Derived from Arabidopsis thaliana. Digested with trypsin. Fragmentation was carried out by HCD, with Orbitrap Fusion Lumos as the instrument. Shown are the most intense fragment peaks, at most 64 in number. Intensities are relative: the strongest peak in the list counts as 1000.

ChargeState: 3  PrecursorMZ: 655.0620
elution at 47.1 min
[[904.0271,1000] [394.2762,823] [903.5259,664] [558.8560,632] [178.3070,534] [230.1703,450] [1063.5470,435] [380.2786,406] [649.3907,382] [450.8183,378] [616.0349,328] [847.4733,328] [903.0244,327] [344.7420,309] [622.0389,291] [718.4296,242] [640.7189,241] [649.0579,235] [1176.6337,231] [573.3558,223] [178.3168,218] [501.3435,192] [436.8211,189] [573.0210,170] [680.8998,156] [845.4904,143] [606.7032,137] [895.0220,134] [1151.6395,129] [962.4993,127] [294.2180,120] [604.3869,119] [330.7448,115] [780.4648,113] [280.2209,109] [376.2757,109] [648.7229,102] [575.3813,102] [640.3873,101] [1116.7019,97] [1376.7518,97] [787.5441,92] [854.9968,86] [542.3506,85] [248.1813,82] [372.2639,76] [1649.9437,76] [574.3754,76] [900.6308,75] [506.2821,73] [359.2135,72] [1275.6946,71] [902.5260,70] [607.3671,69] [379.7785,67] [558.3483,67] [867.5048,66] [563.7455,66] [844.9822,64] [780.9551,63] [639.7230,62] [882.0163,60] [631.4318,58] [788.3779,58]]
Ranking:
#1 [TMT6plex]-K[TMT6plex]TVITDENK[TMT6plex]EV - firm, 99%
Calculated monoisotopic mass: 1962.1606 Da
Intensity explained: 42%
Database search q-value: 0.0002
Organism: Arabidopsis thaliana
Observed mass: 1962.164 Da
Residues the ladder does not order: K9-V11
Fragment assignments:
[[904.0271,1000] [?] [394.2762,823] [b3^2+] [903.5259,664] [?] [558.8560,632] [b6^2+] [178.3070,534] [?] [230.1703,450] [intact tag] [1063.5470,435] [y7] [380.2786,406] [?] [649.3907,382] [p-NH3^3+] [450.8183,378] [b4^2+] [616.0349,328] [?] [847.4733,328] [y5] [903.0244,327] [?] [344.7420,309] [b2^2+] [622.0389,291] [?] [718.4296,242] [y4] [640.7189,241] [?] [649.0579,235] [p-H2O^3+] [1176.6337,231] [y8] [573.3558,223] [?] [178.3168,218] [?] [501.3435,192] [b5^2+] [436.8211,189] [?] [573.0210,170] [?] [680.8998,156] [?] [845.4904,143] [?] [606.7032,137] [?] [895.0220,134] [?] [1151.6395,129] [?] [962.4993,127] [y6] [294.2180,120] [b1^2+] [604.3869,119] [y3] [330.7448,115] [?] [780.4648,113] [?] [280.2209,109] [?] [376.2757,109] [?] [648.7229,102] [?] [575.3813,102] [?] [640.3873,101] [?] [1116.7019,97] [b6] [1376.7518,97] [y10] [787.5441,92] [b3] [854.9968,86] [?] [542.3506,85] [?] [248.1813,82] [?] [372.2639,76] [?] [1649.9437,76] [?] [574.3754,76] [?] [900.6308,75] [b4] [506.2821,73] [?] [359.2135,72] [?] [1275.6946,71] [y9] [902.5260,70] [?] [607.3671,69] [?] [379.7785,67] [?] [558.3483,67] [?] [867.5048,66] [?] [563.7455,66] [?] [844.9822,64] [?] [780.9551,63] [?] [639.7230,62] [?] [882.0163,60] [?] [631.4318,58] [?] [788.3779,58] [?]]